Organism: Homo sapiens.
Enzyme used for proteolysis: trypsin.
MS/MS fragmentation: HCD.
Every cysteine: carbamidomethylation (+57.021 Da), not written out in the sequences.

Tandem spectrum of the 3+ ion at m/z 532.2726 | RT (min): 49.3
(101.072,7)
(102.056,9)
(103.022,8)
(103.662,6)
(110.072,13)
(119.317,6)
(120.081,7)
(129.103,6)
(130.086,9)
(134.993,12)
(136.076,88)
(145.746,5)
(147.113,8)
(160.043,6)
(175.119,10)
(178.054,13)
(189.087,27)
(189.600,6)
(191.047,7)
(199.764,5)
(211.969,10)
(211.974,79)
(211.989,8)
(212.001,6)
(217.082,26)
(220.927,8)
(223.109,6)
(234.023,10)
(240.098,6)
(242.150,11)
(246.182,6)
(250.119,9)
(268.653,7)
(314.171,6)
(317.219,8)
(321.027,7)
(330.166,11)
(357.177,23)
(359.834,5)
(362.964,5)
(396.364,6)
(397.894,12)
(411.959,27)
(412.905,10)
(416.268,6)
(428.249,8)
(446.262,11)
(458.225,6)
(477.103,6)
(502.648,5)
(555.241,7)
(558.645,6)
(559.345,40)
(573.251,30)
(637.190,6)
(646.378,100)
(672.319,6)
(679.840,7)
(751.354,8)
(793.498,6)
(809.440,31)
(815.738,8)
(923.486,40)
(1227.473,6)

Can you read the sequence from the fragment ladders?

The neutral mass is 1593.796 Da for the 3+ precursor at m/z 532.2726.

y-ion series, C-terminus onward, starting at 19.018 (water plus a proton):
y1 147.113: +128.095 = K
y2 246.182: +99.069 = V
y3 317.219: +71.037 = A
y4 446.262: +129.043 = E
y5 559.345: +113.083 = L/I
y6 646.378: +87.033 = S
y7 809.440: +163.062 = Y
y8 923.486: +114.046 = N
End of the y ladder to MH+: 671.32 = an unread stretch

b ions read from the N-terminal end; the starting point is a proton (1.007):
b2 217.082: +216.075 = perhaps D + T, or E + S (order unknown)
b3 330.166: +113.084 = L/I
b4 458.225: +128.059 = Q
b5 573.251: +115.026 = D
b6 672.319: +99.068 = V

The steps fix [216.075 Da]LQDVNYSLEAVK, where a mass stands for residues that they leave open. L = Leu or Ile.

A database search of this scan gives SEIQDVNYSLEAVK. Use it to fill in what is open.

- SE: calculated 216.075, observed 216.075
The peptide's calculated mass is 1593.789 Da.

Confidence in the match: 0.99
Assigned peaks: 147.11 -> y1, 246.18 -> y2, 317.22 -> y3, 446.26 -> y4, 559.35 -> y5, 646.38 -> y6, 809.44 -> y7, 923.49 -> y8, 217.08 -> b2, 330.17 -> b3, 458.23 -> b4, 573.25 -> b5, 672.32 -> b6, 129.10 -> y1-H2O, 130.09 -> y1-NH3, 428.25 -> y4-H2O, 555.24 -> b5-H2O, 189.09 -> a2, 242.15 -> internal IQ, 314.17 -> internal LEA, 357.18 -> internal IQD, 101.07 -> Imm-Q, 102.06 -> Imm-E, 136.08 -> Imm-Y